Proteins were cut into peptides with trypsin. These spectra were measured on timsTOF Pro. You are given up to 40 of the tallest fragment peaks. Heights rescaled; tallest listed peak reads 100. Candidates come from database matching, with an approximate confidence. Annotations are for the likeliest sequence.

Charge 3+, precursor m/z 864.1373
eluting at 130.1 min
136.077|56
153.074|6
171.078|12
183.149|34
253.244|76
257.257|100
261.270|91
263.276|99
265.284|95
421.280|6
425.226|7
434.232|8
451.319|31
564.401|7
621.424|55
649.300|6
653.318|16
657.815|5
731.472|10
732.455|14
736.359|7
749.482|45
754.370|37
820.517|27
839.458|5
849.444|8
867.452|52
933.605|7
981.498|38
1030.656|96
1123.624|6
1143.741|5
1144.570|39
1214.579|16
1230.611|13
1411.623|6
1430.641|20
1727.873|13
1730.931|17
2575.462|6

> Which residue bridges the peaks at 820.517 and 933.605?
That is a gap of 113.088, so it matches leucine or isoleucine (L/I) (residue mass 113.084).

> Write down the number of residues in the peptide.
18 residues in total.

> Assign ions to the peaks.
451.319 y1, 564.401 y2, 621.424 y3, 749.482 y4, 820.517 y5, 933.605 y6, 1030.656 y7, 1143.741 y8, 653.318 b3, 754.370 b4, 867.452 b5, 981.498 b6, 1144.570 b7, 731.472 y4-H2O, 732.455 y4-NH3, 736.359 b4-H2O, 849.444 b5-H2O, 1430.641 b10-NH3, 839.458 a5, 136.077 Imm-Y

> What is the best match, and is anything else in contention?
(tmtpro)-STC(cam)TINYSTDLPLAQGIK(tmtpro)
Certainty: very strong
Lower-ranked matches: n/a